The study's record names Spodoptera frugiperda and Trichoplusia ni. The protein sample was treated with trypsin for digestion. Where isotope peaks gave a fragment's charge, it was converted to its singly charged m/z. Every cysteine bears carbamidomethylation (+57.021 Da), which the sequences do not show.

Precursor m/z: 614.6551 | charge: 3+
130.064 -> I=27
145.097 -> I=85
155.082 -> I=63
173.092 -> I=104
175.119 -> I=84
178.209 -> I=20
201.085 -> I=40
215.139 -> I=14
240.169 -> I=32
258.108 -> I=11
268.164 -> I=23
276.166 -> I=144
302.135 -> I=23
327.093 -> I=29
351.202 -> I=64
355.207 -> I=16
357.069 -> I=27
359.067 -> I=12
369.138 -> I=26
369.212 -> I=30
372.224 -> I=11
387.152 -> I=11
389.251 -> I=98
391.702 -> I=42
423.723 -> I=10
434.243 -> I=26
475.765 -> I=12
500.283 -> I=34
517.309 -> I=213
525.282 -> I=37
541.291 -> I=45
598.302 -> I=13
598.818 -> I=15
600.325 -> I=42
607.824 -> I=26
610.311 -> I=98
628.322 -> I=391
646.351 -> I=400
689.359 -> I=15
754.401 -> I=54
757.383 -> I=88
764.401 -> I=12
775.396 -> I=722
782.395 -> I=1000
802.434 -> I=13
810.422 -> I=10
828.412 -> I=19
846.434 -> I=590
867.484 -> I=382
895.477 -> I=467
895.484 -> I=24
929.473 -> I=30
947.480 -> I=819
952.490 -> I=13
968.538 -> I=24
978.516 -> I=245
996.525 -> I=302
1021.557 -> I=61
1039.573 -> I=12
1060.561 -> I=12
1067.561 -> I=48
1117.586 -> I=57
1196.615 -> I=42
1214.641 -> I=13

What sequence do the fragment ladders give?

Precursor m/z 614.6551 at 3+ works out to 1840.943 Da neutral mass.

y series, reading in from the C-terminus, initial value water plus a proton (19.018):
y1 175.119: +156.101 = R
y2 276.166: +101.047 = T
y3 389.251: +113.085 = L/I
y4 517.309: +128.058 = Q
y5 646.351: +129.042 = E
y6 775.396: +129.045 = E
y7 846.434: +71.038 = A
y8 947.480: +101.046 = T
y9 1060.561: +113.081 = L/I
y10 1117.586: +57.025 = G
y11 1214.641: +97.055 = P
MH+ minus the last y ion: 627.31 = a gap that this step does not resolve

In the b series, reading runs from the N-terminus and begins at a proton (1.007):
b? 355.207: +354.200 = a gap that this step does not resolve
b? 541.291: +186.084 = W
b? 628.322: +87.031 = S
b? 782.395: +154.073 = tentatively G + P, order unknown
b? 895.477: +113.082 = L/I
b? 996.525: +101.048 = T
b? 1067.561: +71.036 = A
b? 1196.615: +129.054 = E

From these steps alone: [gap 354.200]WSPGLTAEEQLTR. Any L could be I.

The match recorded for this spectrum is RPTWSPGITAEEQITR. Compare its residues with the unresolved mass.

Gap 354.200 -> RPT (354.202)
Its calculated mass is 1840.943 Da, and the precursor gives 1840.943.

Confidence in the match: almost certain
Annotated peaks:
145.097	int. TA-CO
155.082	int. PG
173.092	int. TA
175.119	y1
201.085	int. AE
215.139	int. IT
258.108	int. EQ
268.164	int. PGI
276.166	y2
302.135	int. TAE
355.207	b3
369.138	int. EEQ-H2O
369.212	int. PGIT
372.224	y3-NH3
387.152	int. EEQ
389.251	y3
391.702	b7++
423.723	y7++
500.283	y4-NH3
517.309	y4
525.282	b10-H2O++
541.291	b4
600.325	a5
607.824	y11++
610.311	b5-H2O
628.322	b5
646.351	y5
754.401	a7
757.383	y6-H2O
775.396	y6
782.395	b7
828.412	y7-H2O
846.434	y7
867.484	a8
895.477	b8
929.473	y8-H2O
947.480	y8
968.538	a9
978.516	b9-H2O
996.525	b9
1039.573	a10
1060.561	y9
1067.561	b10
1117.586	y10
1196.615	b11
1214.641	y11